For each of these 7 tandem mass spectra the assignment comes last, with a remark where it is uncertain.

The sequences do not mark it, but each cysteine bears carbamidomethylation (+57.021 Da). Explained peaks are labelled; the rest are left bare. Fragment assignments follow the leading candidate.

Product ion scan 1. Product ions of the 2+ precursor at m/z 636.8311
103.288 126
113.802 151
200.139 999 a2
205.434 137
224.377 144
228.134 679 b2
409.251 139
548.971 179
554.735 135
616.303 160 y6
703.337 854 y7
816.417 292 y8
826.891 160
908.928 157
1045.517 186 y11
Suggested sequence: NLGTAISPESAGR
ID confidence: 90%
Mass error: +0.5 ppm | Intensity explained: 70% | Protein: CCA-adding enzyme (cca, A0A060HNR9) | Residues: 240-252 | Order not fixed by the main ion series: N1-L2, G3-A5, P8-R13

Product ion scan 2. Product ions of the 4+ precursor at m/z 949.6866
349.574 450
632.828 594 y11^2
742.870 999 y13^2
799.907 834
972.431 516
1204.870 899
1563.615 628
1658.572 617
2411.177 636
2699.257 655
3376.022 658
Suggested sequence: AIGEMMAYHDSGFTSWDLADIYGPAEDFIGGFRR
ID confidence: 60%
Other contenders: something unlisted, 40%

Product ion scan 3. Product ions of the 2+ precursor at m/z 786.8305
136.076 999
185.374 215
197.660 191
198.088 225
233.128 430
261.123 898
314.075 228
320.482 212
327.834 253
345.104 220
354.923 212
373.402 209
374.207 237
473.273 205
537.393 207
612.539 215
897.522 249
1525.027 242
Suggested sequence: unassigned

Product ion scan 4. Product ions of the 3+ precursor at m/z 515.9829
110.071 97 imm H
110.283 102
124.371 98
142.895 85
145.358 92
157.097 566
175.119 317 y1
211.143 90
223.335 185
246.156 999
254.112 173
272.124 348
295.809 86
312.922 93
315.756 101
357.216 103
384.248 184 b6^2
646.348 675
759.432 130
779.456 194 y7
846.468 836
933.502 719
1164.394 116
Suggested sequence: RLIIRDPHSLGLR
ID confidence: 60%
Other contenders: something unlisted, 40%

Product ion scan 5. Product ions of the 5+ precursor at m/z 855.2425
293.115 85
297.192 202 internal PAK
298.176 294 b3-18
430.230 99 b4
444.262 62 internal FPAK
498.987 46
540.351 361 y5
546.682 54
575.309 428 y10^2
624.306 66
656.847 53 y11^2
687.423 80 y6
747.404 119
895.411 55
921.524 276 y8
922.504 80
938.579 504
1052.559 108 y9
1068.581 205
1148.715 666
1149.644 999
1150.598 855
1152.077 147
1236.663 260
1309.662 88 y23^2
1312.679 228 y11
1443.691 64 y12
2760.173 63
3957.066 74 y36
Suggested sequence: TTINPAITHGVSEYLGSLEVGKYADIVMYPMSFFPAKPK
ID confidence: 90%
Mass error: +1.7 ppm | Intensity explained: 37% | Protein: Urease subunit alpha (ureC1, A0A060HK93) | Residues: 415-453 | Order not fixed by the main ion series: T1-I3, P5-G16, S17-V27, S32-F33, P35-K39

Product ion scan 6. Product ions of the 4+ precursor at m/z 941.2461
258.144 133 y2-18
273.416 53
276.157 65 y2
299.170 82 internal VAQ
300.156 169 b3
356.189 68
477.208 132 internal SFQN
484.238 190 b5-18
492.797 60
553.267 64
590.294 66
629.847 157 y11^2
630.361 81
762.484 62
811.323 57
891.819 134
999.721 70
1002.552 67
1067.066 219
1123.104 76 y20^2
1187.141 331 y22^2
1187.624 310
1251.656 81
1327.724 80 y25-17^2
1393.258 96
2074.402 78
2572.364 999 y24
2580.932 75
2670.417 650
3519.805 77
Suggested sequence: AVETTSFQNIVAQGAISGLKEFPDDRDIASLLVEK
ID confidence: 60%
Other contenders: something unlisted, 40%

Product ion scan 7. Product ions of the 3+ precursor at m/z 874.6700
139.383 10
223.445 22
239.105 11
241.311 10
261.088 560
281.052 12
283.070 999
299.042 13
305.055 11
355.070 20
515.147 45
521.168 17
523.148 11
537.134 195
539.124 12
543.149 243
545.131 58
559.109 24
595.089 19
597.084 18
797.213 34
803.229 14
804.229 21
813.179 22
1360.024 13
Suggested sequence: no reliable match

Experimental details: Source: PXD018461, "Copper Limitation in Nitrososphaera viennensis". The biological source of the sample is Nitrososphaera viennensis EN76. Proteolysis: trypsin. MS used: Q Exactive Plus. These are deconvoluted peaks, so an ion of higher charge, the precursor included, can appear at its 1+ m/z.